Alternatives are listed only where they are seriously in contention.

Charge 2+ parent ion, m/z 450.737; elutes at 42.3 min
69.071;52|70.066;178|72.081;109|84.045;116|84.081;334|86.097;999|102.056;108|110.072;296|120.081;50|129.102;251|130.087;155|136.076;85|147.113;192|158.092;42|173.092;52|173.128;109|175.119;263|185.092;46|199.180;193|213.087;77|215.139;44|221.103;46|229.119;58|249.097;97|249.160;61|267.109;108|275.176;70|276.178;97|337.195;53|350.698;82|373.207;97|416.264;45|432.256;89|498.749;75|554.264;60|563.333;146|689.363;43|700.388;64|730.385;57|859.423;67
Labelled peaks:
m/z 175.119: y1 +R
m/z 416.264: y3 +LQ
m/z 563.333: y4 +F
m/z 700.388: y5 +H
m/z 350.698: y5^2
m/z 158.092: y1-NH3
m/z 173.092: a2
m/z 84.045: E-H2O immonium
m/z 86.097: L/I immonium
m/z 102.056: E immonium
m/z 110.072: H immonium
m/z 120.081: F immonium
ID: AEHFLQR
Probability: 0.98
PTMs: none; Chemical formula: C40H61N13O11; Bond coverage: 4 of 6; Source protein: Exostosin-like 2 (Extl2, Q9ES89); Protein positions: 287-293; Organism: Mus musculus; Neutral mass: 899.459 Da

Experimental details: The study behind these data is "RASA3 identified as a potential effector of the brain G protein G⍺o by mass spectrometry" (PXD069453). Organism: Mus musculus. Sample conditions: material: whole brain lysate immunoprecipitate; treatment: anti-Gαo IP, GTPγS; dose: 100 µM nucleotide; extract: gel plug in-gel tryptic digest. The proteins were cleaved with trypsin. The mass spectrometer used for acquisition was Q Exactive Plus.